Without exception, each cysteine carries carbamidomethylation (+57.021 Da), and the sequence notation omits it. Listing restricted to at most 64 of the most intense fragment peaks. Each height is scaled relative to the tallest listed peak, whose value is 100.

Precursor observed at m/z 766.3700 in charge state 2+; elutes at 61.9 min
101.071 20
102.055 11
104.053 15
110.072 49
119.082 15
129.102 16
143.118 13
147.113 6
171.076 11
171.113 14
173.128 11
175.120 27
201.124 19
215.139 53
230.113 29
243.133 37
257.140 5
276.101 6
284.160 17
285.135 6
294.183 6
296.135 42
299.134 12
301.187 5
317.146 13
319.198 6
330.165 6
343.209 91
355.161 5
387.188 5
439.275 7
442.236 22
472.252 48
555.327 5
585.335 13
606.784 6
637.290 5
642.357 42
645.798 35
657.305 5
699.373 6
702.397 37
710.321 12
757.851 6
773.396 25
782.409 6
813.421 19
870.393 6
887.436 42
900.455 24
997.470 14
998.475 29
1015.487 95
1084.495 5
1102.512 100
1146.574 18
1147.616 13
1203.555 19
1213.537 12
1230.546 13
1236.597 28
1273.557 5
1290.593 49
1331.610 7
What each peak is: y1 = 175.120 | y3 = 343.209 | y4 = 472.252 | y5 = 585.335 | y6 = 699.373 | y7 = 813.421 | y8 = 900.455 | y9 = 1015.487 | y10 = 1102.512 | y12 = 1331.610 | b2 = 201.124 | y9-H2O = 997.470 | y10-H2O = 1084.495 | y11-NH3 = 1213.537 | y11-H2O^2 = 606.784 | y12-H2O^2 = 657.305 | b3-H2O = 284.160 | a2 = 173.128 | prec-NH3^2 = 757.851 | internal-STQ-H2O = 299.134 | internal-STQ = 317.146 | immonium Q = 101.071 | immonium E = 102.055
Possible peptides: {"LSTQSN(+0.98)SNNIEPAR": "very high"}
Formula: C61H102N20O26 | Precursor mass error: -1.3 ppm | Protein match: E3 ubiquitin-protein ligase TRIP12 (TRIP12, Q14669) | Species: Homo sapiens | Neutral mass: 1530.725 Da | Order not fixed by the main ion series: L1-S2, T3-Q4, P12-A13

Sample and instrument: The origin of the sample is Homo sapiens. Conditions of this sample: strain: MCF7; material: cell line. Digestion of the proteins employed trypsin. Peptide fragmentation: HCD.